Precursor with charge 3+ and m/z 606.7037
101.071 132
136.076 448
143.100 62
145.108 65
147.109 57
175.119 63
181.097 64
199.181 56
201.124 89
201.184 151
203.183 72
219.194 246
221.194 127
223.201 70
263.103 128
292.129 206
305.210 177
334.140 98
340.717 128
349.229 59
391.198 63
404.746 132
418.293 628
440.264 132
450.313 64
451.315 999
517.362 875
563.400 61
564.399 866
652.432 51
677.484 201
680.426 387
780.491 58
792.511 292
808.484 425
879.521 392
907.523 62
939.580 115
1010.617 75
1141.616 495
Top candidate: [iTRAQ8plex]-IVYQAFDIIK[iTRAQ8plex] (secure)
Mods: an iTRAQ 8-plex tag on the N-terminus and an iTRAQ 8-plex tag on K10; Molecular formula: C73[13C]14H140N18[15N]2O21; Calculated mass: 1817.0912 Da; Mass error: -1.1 ppm; Explained intensity: 80%; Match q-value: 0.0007; Precursor neutral mass: 1817.089 Da; Residues whose order the peaks leave open: none
Annotation:
  101.07 imm Q
  136.08 imm Y
  263.10 FD internal
  292.13 YQ internal
  305.21 tag ion
  334.14 AFD internal
  391.20 VYQ internal
  418.29 b1
  451.32 y1
  517.36 b2
  564.40 y2
  652.43 a3
  677.48 y3
  680.43 b3
  780.49 a4
  792.51 y4
  808.48 b4
  879.52 b5
  939.58 y5
  1010.62 y6
  1141.62 b7

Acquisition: Sample: Phaeodactylum tricornutum. Conditions of this sample: material: cells. Proteins were digested with trypsin. Measured on LTQ Orbitrap Velos.